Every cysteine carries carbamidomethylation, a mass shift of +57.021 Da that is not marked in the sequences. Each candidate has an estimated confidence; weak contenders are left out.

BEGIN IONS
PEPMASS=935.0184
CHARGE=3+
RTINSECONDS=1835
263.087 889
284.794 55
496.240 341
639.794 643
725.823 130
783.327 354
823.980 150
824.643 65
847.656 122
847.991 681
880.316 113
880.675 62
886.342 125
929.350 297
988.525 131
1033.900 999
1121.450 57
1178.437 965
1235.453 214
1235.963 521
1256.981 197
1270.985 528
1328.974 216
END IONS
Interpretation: RERPEHADSAEGDDSN(-17.03)DSDSSDNADE (0.35)
Precursor neutral mass: 2802.033 Da
Peak labels: {"263.087": "y2", "496.240": "b8^2+", "639.794": "b11^2+", "725.823": "b13^2+", "783.327": "b14^2+", "1033.900": "b19^2+", "1178.437": "b22^2+", "1235.453": "b23^2+", "1270.985": "b24^2+", "929.350": "prec-NH3^3+", "1235.963": "b23^2+ isotope"}

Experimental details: Sample: Pseudomonas putida KT2440. Conditions of this sample: strain: PaW85 (KT2440 isogenic); material: whole cells; genotype: truA deletion; medium: M9 glucose + casamino acids; time: mid-log phase. For digestion, trypsin was used. Spectrometer: LTQ Orbitrap XL.